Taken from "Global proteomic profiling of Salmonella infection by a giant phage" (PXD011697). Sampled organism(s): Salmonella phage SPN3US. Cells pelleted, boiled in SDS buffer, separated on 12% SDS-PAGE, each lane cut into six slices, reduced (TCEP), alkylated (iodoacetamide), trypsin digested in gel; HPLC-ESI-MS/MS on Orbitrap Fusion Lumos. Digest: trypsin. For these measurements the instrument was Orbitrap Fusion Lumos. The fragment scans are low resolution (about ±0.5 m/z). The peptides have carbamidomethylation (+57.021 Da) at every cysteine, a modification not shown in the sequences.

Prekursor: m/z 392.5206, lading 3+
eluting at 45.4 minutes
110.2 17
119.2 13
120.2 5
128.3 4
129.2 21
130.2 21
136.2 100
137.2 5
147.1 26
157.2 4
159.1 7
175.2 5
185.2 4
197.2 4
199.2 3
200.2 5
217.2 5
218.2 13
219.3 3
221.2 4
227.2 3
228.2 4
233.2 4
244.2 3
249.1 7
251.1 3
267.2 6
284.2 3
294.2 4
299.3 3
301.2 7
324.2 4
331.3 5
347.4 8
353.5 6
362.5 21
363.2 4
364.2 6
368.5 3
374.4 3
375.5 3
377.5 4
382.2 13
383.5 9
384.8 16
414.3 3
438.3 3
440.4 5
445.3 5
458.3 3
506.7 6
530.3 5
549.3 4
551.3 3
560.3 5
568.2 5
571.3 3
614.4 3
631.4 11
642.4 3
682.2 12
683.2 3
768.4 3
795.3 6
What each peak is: 147.1 y1 +K, 218.2 y2 +A, 331.3 y3 +L, 445.3 y4 +N, 631.4 y5 +W, 768.4 y6 +H, 384.8 y6^2+, 129.2 y1-18, 251.1 a2, 110.2 imm(H), 136.2 imm(Y), 159.1 imm(W)
Leading candidate: YDEHWNLAK
Match confidence: 99%
Modified residues: none; Precursor mass error: -0.6 ppm; Residues the ladder does not order: Y1-E3